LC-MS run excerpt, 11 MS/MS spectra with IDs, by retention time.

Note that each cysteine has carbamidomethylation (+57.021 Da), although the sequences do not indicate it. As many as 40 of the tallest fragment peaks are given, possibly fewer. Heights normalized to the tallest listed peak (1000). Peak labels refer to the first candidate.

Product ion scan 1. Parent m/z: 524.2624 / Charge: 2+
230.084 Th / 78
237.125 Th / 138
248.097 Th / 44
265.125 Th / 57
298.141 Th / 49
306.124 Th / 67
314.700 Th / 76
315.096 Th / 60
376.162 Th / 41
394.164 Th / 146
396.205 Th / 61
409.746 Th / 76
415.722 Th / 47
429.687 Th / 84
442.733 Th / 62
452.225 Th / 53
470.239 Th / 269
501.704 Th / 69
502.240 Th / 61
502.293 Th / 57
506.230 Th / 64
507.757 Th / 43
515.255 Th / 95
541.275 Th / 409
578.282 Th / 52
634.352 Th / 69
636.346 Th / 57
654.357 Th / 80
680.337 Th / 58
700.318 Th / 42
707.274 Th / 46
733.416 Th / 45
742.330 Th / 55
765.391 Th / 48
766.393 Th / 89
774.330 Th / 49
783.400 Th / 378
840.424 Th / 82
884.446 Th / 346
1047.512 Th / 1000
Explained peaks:
470.239  y4
541.275  y5 +A
654.357  y6 +L
783.400  y7 +E
884.446  y8 +T
442.733  y8++
394.164  b3 +YTE
578.282  b5 +LA
452.225  y4-H2O
636.346  y6-H2O
765.391  y7-H2O
237.125  a2
515.255  precursor-H2O++
1047.512  precursor
Peptide: YTELAGEHK (confidence 0.99)
PTMs: none
Theoretical neutral mass: 1046.5033 Da
Error: +6.7 ppm
Taxon: Chlamydomonas reinhardtii

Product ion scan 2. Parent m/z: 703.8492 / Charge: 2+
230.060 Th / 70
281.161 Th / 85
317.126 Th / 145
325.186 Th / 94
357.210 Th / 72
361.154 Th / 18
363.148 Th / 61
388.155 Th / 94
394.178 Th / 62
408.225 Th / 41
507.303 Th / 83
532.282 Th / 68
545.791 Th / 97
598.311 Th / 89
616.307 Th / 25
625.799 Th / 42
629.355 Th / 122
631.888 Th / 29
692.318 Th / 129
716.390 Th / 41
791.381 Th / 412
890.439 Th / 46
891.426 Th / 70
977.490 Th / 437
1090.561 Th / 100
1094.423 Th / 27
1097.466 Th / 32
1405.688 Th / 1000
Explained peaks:
532.282  y4
692.318  y5 +C
791.381  y6 +V
890.439  y7 +V
977.490  y8 +S
1090.561  y9 +L
545.791  y9++
625.799  y10++ +C
317.126  b3 +VGC
616.307  b6 +LSV
598.311  b6-H2O
361.154  int. CLS
Peptide: VGCLSVVCDNKR (confidence 0.99)
PTMs: only the fixed ones
Theoretical neutral mass: 1405.6806 Da
Error: +2.3 ppm
Taxon: Chlamydomonas reinhardtii

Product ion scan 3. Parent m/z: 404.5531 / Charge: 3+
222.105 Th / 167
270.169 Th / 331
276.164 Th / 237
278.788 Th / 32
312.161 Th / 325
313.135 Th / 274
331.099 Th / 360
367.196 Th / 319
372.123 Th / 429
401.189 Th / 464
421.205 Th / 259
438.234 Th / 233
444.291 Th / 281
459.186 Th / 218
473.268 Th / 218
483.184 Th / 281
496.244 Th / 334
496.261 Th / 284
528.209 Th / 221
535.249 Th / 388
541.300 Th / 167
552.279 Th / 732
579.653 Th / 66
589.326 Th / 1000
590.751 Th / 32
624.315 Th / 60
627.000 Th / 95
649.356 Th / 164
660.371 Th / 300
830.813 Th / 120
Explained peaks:
438.234  y3 +QYK
552.279  y4 +N
312.161  y5++ +A
660.371  b6
421.205  y3-NH3
535.249  y4-NH3
Peptide: KELFAANQYK (confidence 0.90)
PTMs: none
Theoretical neutral mass: 1210.6346 Da
Error: +2.3 ppm
Taxon: Chlamydomonas reinhardtii

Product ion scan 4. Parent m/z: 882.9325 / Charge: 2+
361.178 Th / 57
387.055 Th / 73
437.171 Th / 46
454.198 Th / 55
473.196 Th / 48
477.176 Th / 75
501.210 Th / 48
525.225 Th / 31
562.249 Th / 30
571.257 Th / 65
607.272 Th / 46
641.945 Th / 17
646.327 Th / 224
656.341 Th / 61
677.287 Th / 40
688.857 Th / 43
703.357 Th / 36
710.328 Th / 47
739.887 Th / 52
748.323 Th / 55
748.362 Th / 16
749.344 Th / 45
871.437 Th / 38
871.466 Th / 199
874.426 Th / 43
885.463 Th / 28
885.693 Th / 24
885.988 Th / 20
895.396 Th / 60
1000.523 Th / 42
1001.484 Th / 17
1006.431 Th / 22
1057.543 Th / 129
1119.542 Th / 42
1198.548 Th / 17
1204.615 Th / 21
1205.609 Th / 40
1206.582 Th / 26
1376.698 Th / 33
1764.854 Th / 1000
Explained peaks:
646.327  y6
871.466  y8 +PK
1000.523  y9 +E
1057.543  y10 +G
1204.615  y11 +F
1376.698  y13 +TA
688.857  y13++
1119.542  b11
874.426  precursor-NH3++
1764.854  precursor
Peptide: TGETTAFGEPKPGPYGR (confidence 0.90)
PTMs: none
Theoretical neutral mass: 1763.8479 Da
Error: +1.5 ppm
Taxon: Chlamydomonas reinhardtii

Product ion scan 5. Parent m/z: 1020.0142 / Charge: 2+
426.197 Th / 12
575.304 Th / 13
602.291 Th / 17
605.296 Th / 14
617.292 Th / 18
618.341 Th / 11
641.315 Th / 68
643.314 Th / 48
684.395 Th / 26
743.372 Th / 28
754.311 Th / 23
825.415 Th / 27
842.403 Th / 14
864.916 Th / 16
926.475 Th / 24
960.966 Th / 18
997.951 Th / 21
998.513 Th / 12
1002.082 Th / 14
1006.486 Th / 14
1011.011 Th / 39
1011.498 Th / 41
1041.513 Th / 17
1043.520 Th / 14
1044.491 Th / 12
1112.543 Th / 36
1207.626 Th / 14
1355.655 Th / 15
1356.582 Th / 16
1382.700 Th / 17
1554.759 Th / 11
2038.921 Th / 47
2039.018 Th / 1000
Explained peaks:
641.315  y5
926.475  y8 +TAI
1041.513  y9 +D
1112.543  y10 +A
1355.655  y12 +NE
1554.759  y14 +AK
842.403  y15++ +E
684.395  b6
998.513  b9 +NEA
643.314  b12++ +DTA
1011.011  precursor-H2O++
1011.498  precursor-NH3++
2039.018  precursor
Peptide: ELIEAKNEADTAIYTTEK (confidence 0.90)
PTMs: none
Theoretical neutral mass: 2038.0106 Da
Error: +1.6 ppm
Taxon: Chlamydomonas reinhardtii

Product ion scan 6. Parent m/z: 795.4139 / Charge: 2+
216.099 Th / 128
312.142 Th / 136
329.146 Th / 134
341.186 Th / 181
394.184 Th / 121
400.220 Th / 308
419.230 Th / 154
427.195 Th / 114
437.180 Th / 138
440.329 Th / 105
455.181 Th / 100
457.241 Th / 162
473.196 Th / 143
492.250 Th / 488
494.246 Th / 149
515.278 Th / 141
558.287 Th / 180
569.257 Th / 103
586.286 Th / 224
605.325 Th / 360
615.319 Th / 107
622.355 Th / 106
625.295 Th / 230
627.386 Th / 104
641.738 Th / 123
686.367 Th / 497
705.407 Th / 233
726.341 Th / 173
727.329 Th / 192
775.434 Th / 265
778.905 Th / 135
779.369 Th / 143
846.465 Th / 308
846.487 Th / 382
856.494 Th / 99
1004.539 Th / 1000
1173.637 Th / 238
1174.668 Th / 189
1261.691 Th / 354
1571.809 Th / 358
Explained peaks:
492.250  y4
605.325  y5 +I
775.434  y7 +AV
846.465  y8 +A
1004.539  y10 +GT
1174.668  y12 +GL
1261.691  y13 +S
329.146  b3 +EAQ
473.196  b5 +SG
586.286  b6 +L
686.367  y14-H2O++
455.181  b5-H2O
569.257  b6-NH3
625.295  b7-H2O
726.341  b8-H2O
727.329  b8-NH3
558.287  a6
216.099  int. QS
Peptide: EAQSGLGTAAVIVMDK (confidence 0.99)
PTMs: none
Theoretical neutral mass: 1588.8131 Da
Error: +0.1 ppm

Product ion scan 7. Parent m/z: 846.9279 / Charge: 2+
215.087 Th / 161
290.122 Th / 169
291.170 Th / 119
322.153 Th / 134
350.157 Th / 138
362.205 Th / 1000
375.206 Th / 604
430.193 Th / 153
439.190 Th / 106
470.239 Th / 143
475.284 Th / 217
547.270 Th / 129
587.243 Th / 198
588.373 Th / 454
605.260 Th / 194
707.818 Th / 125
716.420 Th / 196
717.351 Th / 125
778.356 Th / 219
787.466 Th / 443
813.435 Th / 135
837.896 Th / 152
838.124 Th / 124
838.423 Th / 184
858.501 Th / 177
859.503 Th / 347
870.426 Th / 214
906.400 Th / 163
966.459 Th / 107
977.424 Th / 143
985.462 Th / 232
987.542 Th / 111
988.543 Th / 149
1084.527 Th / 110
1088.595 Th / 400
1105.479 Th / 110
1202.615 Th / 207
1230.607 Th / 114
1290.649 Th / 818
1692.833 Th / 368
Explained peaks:
291.170  y3 +SGK
362.205  y4 +A
475.284  y5 +I
588.373  y6 +L
716.420  y7 +Q
787.466  y8 +A
858.501  y9 +A
987.542  y10 +E
1088.595  y11 +T
1290.649  y13 +SD
290.122  b3 +MTG
605.260  b6 +ISD
906.400  b9 +TEA
977.424  b10 +A
1105.479  b11 +Q
215.087  b2-H2O
587.243  b6-H2O
838.423  precursor-NH3++
Peptide: MTGISDTEAAQLIASGK (confidence 0.99)
PTMs: none
Theoretical neutral mass: 1691.8400 Da
Error: +0.7 ppm
Taxon: Chlamydomonas reinhardtii

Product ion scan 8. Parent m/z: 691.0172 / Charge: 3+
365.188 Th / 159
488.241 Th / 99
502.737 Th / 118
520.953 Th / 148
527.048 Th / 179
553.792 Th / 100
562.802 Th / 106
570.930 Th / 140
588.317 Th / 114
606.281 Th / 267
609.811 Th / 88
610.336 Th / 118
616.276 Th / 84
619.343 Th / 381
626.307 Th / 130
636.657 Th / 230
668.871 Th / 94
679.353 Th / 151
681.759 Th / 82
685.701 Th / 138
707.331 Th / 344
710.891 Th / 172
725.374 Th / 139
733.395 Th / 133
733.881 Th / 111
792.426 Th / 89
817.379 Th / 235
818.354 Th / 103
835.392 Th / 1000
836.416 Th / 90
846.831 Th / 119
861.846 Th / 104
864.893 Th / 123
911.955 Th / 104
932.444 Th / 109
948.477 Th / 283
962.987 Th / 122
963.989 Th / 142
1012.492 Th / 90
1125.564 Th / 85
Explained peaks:
606.281  y5
707.331  y6 +T
835.392  y7 +Q
948.477  y8 +L
836.416  b8
733.395  b14++
817.379  y7-H2O
818.354  y7-NH3
609.811  y11-NH3++
Peptide: GLDHSVNLSSLLQTNESTR (confidence 0.90)
PTMs: none
Theoretical neutral mass: 2070.0342 Da
Error: -2.1 ppm
Taxon: Chlamydomonas reinhardtii

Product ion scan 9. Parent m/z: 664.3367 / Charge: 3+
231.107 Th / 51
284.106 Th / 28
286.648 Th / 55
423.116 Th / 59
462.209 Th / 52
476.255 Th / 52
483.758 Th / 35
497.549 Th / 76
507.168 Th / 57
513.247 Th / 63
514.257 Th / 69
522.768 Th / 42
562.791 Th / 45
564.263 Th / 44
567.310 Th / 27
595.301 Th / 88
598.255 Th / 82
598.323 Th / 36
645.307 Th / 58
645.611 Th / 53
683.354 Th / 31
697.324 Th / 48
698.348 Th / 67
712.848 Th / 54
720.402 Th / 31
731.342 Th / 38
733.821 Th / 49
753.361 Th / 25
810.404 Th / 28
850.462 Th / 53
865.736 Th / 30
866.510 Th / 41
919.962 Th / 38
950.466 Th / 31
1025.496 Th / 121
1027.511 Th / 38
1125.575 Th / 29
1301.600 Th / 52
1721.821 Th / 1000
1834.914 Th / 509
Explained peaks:
595.301  y5
1025.496  y9
513.247  y9++
562.791  y10++ +V
712.848  y12++ +YH
1721.821  y15 +PAE
1834.914  y16 +L
567.310  b6
483.758  b9++ +YHV
Peptide: GVLPAEYHVPAFDPTYKS (confidence 0.90)
PTMs: none
Theoretical neutral mass: 1989.9836 Da
Error: +2.3 ppm
Taxon: Chlamydomonas reinhardtii

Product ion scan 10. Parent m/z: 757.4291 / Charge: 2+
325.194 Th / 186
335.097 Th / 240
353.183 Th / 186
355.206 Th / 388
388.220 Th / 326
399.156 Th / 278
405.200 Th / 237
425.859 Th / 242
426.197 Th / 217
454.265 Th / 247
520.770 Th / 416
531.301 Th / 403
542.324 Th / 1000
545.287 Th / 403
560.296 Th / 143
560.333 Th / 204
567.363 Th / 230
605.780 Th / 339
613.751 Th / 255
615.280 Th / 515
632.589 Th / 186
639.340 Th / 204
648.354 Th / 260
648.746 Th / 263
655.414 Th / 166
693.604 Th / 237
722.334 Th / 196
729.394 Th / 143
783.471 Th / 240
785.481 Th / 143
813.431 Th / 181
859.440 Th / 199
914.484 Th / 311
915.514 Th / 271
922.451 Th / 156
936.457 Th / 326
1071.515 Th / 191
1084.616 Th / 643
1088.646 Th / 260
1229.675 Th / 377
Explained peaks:
542.324  y5
655.414  y6 +L
783.471  y7 +Q
1084.616  y10 +GLM
859.440  b9
Peptide: TALGSGLMQLGLQPK (confidence 0.90)
PTMs: none
Theoretical neutral mass: 1512.8334 Da
Error: +6.8 ppm

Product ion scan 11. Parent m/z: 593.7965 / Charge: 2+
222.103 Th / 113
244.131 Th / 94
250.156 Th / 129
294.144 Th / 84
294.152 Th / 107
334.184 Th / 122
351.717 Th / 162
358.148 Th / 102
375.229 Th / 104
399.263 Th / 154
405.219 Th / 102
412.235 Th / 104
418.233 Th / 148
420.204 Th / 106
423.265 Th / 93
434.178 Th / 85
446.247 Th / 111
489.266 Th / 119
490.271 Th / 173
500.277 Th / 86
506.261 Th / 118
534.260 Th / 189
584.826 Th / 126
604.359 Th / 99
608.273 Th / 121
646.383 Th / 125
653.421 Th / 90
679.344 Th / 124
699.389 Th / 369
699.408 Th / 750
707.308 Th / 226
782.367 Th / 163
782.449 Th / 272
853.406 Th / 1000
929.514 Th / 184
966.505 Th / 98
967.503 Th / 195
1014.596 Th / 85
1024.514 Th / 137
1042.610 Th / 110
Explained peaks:
375.229  y3 +DIK
506.261  y4 +M
782.367  y6 +EF
853.406  y7 +A
966.505  y8 +I
334.184  b3 +YGI
405.219  b4 +A
534.260  b5 +E
Peptide: YGIAEFMDIK (confidence 0.99)
PTMs: none
Theoretical neutral mass: 1185.5740 Da
Error: +3.7 ppm
Taxon: Chlamydomonas reinhardtii

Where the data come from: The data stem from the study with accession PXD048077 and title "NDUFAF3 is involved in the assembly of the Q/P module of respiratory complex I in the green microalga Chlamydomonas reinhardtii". Taxonomy: Chlamydomonas reinhardtii. The study asks how mitochondrial complex I, including the ferredoxin bridge and carbonic anhydrase domain, is assembled in Chlamydomonas reinhardtii, focusing on the assembly factor NDUFAF3. Mitochondria from a strain with C-terminally 3xFLAG-tagged NDUFAF3 were used for anti-FLAG immunoprecipitations, compared with wild-type mitochondria. Protein G immunoprecipitations with or without TYKY antibodies were also run, and interacting proteins were identified by mass spectrometry. Sample details: material: purified mitochondria; extract: immunoprecipitation eluate. Enzymatic digestion was performed using trypsin. Instrument of acquisition: Q Exactive.